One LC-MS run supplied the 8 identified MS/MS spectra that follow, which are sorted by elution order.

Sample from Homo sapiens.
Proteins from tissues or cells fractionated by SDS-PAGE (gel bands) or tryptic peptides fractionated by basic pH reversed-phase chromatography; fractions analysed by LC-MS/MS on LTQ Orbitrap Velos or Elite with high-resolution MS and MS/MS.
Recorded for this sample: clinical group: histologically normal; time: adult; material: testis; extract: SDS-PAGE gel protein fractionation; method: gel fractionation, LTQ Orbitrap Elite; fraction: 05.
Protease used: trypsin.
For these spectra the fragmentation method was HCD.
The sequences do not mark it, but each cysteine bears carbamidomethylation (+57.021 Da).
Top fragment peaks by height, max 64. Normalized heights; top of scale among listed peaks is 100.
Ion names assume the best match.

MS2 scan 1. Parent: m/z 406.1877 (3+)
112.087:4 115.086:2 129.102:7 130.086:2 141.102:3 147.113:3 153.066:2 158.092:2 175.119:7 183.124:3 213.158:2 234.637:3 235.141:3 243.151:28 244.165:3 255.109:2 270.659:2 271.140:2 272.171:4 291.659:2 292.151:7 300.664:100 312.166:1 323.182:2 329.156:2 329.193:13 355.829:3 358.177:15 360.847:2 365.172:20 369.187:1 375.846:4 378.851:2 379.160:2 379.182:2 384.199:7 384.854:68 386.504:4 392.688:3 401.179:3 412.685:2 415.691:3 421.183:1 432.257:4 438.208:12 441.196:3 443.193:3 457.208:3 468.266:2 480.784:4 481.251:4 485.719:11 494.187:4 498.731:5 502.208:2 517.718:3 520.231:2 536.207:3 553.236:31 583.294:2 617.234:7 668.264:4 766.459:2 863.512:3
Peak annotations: y1 +R = 175.119, y2 +P = 272.171, y3 +G = 329.193, y4++ +R = 243.151, y5++ +D = 300.664, y6++ +D = 358.177, y7++ +D = 415.691, b4 = 502.208, b5 +D = 617.234, y1-NH3 = 158.092, y3-NH3 = 312.166, y4-NH3 = 468.266, y4-NH3++ = 234.637, y5-NH3 = 583.294, y5-H2O++ = 291.659, y5-NH3++ = 292.151, int DRG = 329.156, immonium R-NH3 = 112.087
Best match: (+42.01)-RGMDDDRGPR
How sure: 99%
Formula: C46H77N19O18S | Order not fixed by the main ion series: R1-M3

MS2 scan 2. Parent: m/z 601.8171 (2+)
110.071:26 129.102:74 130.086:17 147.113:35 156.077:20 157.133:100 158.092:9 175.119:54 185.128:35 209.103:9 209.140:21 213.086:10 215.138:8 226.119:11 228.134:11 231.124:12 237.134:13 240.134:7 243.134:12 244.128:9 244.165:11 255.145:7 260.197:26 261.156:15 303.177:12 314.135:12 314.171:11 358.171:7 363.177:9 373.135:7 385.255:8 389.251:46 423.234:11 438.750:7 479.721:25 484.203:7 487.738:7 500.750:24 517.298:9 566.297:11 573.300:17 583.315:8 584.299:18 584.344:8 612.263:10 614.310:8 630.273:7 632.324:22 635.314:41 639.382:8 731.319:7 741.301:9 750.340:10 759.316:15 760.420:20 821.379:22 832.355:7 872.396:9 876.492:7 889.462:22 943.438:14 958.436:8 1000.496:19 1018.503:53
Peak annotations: y1 +K = 147.113, y2 +I = 260.197, y4 +QE = 517.298, y5 +D = 632.324, y6 +K = 760.420, y7 +E = 889.462, y8 +E = 1018.503, y9++ +I = 566.297, b2 +AI = 185.128, b3 +E = 314.171, b8 = 943.438, y1-H2O = 129.102, y1-NH3 = 130.086, y5-H2O = 614.310, y8-H2O = 1000.496, y8-H2O++ = 500.750, a2 = 157.133, int DQE = 373.135
Best match: AIEEKDQEIK
How sure: 99%
Formula: C51H87N13O20 | Order not fixed by the main ion series: Q7-E8

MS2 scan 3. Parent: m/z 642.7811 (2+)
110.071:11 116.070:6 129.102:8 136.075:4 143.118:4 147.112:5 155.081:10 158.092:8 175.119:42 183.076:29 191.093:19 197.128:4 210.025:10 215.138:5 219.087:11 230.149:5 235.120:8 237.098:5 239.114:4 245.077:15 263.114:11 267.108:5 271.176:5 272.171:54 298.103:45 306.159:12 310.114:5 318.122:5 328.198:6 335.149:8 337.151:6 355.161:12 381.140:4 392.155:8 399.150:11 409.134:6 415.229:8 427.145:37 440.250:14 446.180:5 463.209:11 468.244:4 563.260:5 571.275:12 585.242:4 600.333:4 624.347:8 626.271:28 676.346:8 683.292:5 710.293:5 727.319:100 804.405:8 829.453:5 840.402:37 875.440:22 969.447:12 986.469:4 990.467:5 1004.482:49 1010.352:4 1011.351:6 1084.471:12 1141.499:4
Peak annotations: y1 +R = 175.119, y2 +C = 335.149, y3 +Q = 463.209, y4 +Y = 626.271, y5 +T = 727.319, y6 +I = 840.402, y7 +E = 969.447, y8 +D = 1084.471, y9 +G = 1141.499, y1-NH3 = 158.092, y2-NH3 = 318.122, y3-NH3 = 446.180, y5-NH3 = 710.293, y5-H2O++ = 355.161, b2-H2O = 183.076, b3-H2O = 298.103, b4-H2O = 427.145, a1 = 116.070, int IT-H2O = 197.128, int IT = 215.138, int DE = 245.077, immonium Y = 136.075
Best match: (+42.01)-TGDEITYQCR
How sure: 99%
Formula: C52H81N15O21S | Order not fixed by the main ion series: none

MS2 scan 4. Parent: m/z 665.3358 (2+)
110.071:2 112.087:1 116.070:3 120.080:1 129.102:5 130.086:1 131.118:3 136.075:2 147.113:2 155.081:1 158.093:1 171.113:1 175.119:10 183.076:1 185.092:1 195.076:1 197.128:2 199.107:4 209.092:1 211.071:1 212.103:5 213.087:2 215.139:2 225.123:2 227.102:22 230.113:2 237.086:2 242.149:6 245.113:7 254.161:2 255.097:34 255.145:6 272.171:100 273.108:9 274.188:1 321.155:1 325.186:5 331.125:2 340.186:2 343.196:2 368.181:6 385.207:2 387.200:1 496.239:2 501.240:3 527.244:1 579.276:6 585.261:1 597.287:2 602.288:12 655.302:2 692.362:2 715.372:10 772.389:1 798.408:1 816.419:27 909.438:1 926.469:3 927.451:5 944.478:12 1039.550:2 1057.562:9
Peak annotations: y1 +R = 175.119, y2 +P = 272.171, y3 +D = 387.200, y4 +N = 501.240, y5 +T = 602.288, y6 +I = 715.372, y7 +T = 816.419, y8 +Q = 944.478, y9 +L = 1057.562, b2 +(+42.01)-TE = 273.108, y1-NH3 = 158.093, y2-H2O = 254.161, y2-NH3 = 255.145, y5-NH3 = 585.261, y7-H2O = 798.408, y8-H2O = 926.469, y8-NH3 = 927.451, y9-H2O = 1039.550, b2-H2O = 255.097, b3-H2O = 368.181, b4-H2O = 496.239, b5-H2O = 597.287, a1 = 116.070, a2 = 245.113, int DP-CO = 185.092, int TI-H2O = 197.128, int QT-H2O = 212.103, int DP = 213.087, int TI = 215.139, int QT = 230.113, int LQ = 242.149, int LQT-H2O = 325.186, int TND = 331.125, int LQT = 343.196, immonium R-NH3 = 112.087
Best match: (+42.01)-TELQTITNDPR
How sure: 99%
Formula: C55H92N16O22 | Order not fixed by the main ion series: T1-E2

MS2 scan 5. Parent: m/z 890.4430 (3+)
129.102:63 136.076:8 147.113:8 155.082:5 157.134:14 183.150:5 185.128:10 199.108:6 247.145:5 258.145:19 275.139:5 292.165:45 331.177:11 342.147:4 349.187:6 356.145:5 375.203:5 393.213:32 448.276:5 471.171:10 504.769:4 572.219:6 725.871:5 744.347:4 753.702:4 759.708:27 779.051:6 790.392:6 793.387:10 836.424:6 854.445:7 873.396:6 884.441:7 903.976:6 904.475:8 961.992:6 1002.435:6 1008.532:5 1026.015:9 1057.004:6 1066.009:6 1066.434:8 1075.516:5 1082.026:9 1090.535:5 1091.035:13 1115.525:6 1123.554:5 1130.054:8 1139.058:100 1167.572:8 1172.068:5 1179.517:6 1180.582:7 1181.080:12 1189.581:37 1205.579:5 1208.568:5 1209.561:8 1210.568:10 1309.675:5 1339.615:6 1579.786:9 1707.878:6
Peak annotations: y1 +K = 147.113, y4 +TSL = 448.276, y9 = 1008.532, y9++ = 504.769, y10 +D = 1123.554, y13++ +VEV = 725.871, y14 +E = 1579.786, y14++ = 790.392, y15 +K = 1707.878, y15++ = 854.445, y16++ +V = 903.976, y18++ +ED = 1026.015, y20++ +PE = 1139.058, y20+++ = 759.708, y21++ +T = 1189.581, y21+++ = 793.387, b2 +YK = 292.165, b3 +T = 393.213, b9 = 1090.535, y1-H2O = 129.102, y19-NH3++ = 1082.026, y20-H2O++ = 1130.054, y21-H2O++ = 1180.582, b2-NH3 = 275.139, b3-H2O = 375.203, prec-H2O+++ = 884.441, int TP = 199.108, int KE = 258.145, int PEE = 356.145, int PEED = 471.171, immonium Y = 136.076, y16++ 13C = 904.475, y21-H2O++ 13C = 1181.080
Best match: YKTPEEDVKEVEVDRSETSTSLK
How sure: 99%
Formula: C113H185N29O45 | Order not fixed by the main ion series: Y1-K2, P4-E5, E6-D7, V11-V13, R15-S19, T20-L22

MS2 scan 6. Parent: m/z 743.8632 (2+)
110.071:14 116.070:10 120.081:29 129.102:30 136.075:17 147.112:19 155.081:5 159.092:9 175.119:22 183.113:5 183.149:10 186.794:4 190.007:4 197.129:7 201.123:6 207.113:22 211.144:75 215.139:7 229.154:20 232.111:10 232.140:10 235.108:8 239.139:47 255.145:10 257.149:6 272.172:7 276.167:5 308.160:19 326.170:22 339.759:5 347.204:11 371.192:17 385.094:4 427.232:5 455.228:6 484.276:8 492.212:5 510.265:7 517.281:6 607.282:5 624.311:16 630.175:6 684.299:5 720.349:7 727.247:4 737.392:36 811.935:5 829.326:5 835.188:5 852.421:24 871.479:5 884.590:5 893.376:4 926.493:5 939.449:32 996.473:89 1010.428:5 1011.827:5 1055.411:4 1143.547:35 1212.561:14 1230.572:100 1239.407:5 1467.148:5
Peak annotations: y1 +R = 175.119, y2 +T = 276.167, y3 +A = 347.204, y4 +Y = 510.265, y5 +N = 624.311, y6 +L = 737.392, y7 +D = 852.421, y8 +S = 939.449, y9 +G = 996.473, y10 +F = 1143.547, y11 +S = 1230.572, b2 +(+42.01)-TL = 257.149, y5-NH3 = 607.282, y11-H2O = 1212.561, b2-H2O = 239.139, b3-H2O = 326.170, a1 = 116.070, a2 = 229.154, int LS-H2O = 183.113, int LS = 201.123, int SF-CO = 207.113, int SF = 235.108, immonium F = 120.081, immonium Y = 136.075
Best match: (+42.01)-TLSFGSDLNYATR
How sure: 99%
Formula: C65H99N17O23 | Order not fixed by the main ion series: T1-L2

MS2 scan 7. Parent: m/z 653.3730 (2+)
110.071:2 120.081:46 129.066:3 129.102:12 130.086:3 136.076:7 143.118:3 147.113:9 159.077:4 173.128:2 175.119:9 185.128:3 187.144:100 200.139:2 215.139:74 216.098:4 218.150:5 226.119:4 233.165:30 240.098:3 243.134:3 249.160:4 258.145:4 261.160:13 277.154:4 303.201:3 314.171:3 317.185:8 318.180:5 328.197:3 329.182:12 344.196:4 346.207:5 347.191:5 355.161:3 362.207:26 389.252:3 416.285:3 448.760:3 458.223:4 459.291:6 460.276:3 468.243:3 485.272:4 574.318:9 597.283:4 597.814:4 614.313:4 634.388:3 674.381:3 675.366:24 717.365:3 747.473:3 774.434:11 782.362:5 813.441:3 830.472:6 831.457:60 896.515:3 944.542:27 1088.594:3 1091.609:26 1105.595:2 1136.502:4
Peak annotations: y1 +K = 147.113, y2 +A = 218.150, y3 +Q = 346.207, y4 +L = 459.291, y5 +N(+0.98) = 574.318, y6 +T = 675.366, y7 +V = 774.434, y8 +G = 831.457, y9 +L = 944.542, y10 +F = 1091.609, b2 +TL = 215.139, b3 +F = 362.207, b10 = 1088.594, y1-H2O = 129.102, y1-NH3 = 130.086, y2-H2O = 200.139, y3-H2O = 328.197, y3-NH3 = 329.182, y8-H2O = 813.441, b3-H2O = 344.196, a2 = 187.144, int LF-CO = 233.165, int GVT = 258.145, int LF = 261.160, int FLG = 318.180, int TN(+0.98)LQ = 458.223, immonium F = 120.081
Best match: TLFLGVTN(+0.98)LQAK
How sure: 95%
Formula: C60H100N14O18 | Order not fixed by the main ion series: T1-L2

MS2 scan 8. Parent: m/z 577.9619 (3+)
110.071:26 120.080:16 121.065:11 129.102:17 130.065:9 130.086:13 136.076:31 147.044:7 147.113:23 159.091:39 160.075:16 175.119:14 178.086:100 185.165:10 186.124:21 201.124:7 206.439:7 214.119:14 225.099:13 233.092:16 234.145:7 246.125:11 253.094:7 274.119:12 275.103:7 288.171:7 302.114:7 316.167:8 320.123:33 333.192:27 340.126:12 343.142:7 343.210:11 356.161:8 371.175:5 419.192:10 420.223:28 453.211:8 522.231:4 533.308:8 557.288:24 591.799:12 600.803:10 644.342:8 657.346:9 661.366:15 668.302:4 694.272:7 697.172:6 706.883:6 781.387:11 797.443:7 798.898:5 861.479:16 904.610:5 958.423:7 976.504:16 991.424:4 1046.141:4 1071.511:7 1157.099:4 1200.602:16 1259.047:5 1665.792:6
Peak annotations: y1 +K = 147.113, y2 +W = 333.192, y3 +S = 420.223, y4 +I = 533.308, y5 +Q = 661.366, y7 +SI = 861.479, y8 +D = 976.504, y9++ +H = 557.288, y10 +S = 1200.602, y10++ = 600.803, y11++ +I = 657.346, y12++ +V = 706.883, b2 +(+42.01)-YN = 320.123, b3 +V = 419.192, b8 = 958.423, b9 +I = 1071.511, y1-H2O = 129.102, y1-NH3 = 130.086, y2-NH3 = 316.167, y5-NH3 = 644.342, y10-H2O++ = 591.799, b2-H2O = 302.114, a1 = 178.086, int NV-CO = 186.124, int IS = 201.124, int NV = 214.119, int SH = 225.099, int SW-CO = 246.125, int HD = 253.094, int SW = 274.119, int SHD = 340.126, int ISHD = 453.211, immonium H = 110.071, immonium Y = 136.076, immonium W = 159.091
Best match: (+42.01)-YNVISHDSIQISWK
How sure: 99%
Formula: C79H118N20O24 | Order not fixed by the main ion series: Y1-N2